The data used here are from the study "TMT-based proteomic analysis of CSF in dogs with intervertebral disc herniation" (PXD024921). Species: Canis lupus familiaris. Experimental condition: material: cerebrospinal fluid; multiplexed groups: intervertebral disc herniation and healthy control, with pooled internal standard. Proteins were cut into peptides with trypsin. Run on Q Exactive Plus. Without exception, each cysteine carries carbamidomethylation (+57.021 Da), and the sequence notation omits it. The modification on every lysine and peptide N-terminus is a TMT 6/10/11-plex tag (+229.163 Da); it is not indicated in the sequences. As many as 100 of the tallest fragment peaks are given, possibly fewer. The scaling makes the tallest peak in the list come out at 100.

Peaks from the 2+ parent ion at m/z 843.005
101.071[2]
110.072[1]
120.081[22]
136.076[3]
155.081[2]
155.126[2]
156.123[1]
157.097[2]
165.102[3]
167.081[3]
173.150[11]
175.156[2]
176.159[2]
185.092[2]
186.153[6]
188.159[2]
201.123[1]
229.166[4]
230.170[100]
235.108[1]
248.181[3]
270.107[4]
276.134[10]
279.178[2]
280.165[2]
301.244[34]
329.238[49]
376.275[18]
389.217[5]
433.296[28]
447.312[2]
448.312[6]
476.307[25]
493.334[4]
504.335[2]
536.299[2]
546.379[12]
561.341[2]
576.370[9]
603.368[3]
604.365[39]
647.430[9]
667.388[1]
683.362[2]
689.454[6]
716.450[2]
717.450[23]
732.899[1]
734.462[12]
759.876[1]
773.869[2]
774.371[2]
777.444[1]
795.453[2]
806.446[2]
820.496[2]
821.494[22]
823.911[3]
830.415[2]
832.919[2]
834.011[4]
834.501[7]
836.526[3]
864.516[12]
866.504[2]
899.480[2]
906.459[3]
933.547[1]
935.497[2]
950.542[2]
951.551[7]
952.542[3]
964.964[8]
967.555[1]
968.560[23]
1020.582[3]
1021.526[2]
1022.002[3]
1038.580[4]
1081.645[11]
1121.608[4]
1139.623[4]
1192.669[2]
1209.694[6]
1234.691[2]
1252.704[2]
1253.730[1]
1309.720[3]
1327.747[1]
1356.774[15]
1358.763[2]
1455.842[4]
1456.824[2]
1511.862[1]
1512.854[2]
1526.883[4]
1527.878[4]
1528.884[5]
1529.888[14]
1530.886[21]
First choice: VFQLFSSTLGK
How sure: very strong
Other candidates: nothing close
Elemental formula: C74[13C]8H131N15[15N]2O20; Calculated monoisotopic mass: 1683.9965 Da; Share of listed intensity explained: 73%; Bond coverage: 10 of 10; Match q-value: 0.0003; Residues the ladder does not order: none
Annotated peaks: Q immonium (101.071) | F immonium (120.081) | whole tag (230.170) | int. FS (235.108) | int. FQ (276.134) | a1 (301.244) | b1 (329.238) | y1 (376.275) | int. FQL (389.217) | y2 (433.296) | a2 (448.312) | b2 (476.307) | y3 (546.379) | a3 (576.370) | b3 (604.365) | y4 (647.430) | a4 (689.454) | y5-H2O (716.450) | b4 (717.450) | y5 (734.462) | y6 (821.494) | a5 (836.526) | b5 (864.516) | b6-H2O (933.547) | y7-H2O (950.542) | b6 (951.551) | y7 (968.560) | b7 (1038.580) | y8 (1081.645) | b8-H2O (1121.608) | b8 (1139.623) | y9-NH3 (1192.669) | y9 (1209.694) | b9-H2O (1234.691) | b9 (1252.704) | y10 (1356.774)